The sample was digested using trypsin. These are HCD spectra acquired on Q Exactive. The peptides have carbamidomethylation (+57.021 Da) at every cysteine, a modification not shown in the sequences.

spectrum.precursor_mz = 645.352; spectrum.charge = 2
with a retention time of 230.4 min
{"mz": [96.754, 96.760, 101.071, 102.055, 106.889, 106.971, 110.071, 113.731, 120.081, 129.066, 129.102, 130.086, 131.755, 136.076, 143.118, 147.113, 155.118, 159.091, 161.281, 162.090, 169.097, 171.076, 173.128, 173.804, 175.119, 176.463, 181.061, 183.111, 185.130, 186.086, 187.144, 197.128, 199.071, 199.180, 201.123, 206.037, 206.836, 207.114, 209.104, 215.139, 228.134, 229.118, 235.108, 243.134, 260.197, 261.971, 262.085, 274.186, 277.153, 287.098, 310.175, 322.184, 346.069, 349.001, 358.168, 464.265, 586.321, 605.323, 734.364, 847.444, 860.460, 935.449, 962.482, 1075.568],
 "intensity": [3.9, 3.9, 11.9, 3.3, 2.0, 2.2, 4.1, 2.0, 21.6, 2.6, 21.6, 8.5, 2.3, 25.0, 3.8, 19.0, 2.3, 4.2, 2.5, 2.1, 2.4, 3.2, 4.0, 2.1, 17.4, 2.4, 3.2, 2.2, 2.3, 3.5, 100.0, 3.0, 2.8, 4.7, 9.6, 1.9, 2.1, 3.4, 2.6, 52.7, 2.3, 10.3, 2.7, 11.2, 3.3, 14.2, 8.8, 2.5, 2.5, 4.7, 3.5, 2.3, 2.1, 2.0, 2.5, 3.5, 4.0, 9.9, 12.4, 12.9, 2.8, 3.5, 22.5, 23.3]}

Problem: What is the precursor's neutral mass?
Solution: The expression (m/z − 1.00728) × 2 evaluates to 1288.689 Da.

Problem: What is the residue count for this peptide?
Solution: 11 residues.

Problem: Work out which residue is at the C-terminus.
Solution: R, that is, arginine.

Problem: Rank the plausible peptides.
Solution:
  TILDLETTIDR - 99%

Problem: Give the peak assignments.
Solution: 175.119 is y1, 605.323 is y5, 734.364 is y6, 847.444 is y7, 962.482 is y8, 1075.568 is y9, 215.139 is b2, 586.321 is y10-NH3 2+, 197.128 is b2-H2O, 187.144 is a2, 201.123 is int LD-CO, 229.118 is int LD, 243.134 is int LE, 102.055 is immonium E

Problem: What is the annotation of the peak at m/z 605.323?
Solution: It is y5 at m/z 605.323: the last 5 residues (TTIDR), charge 1+.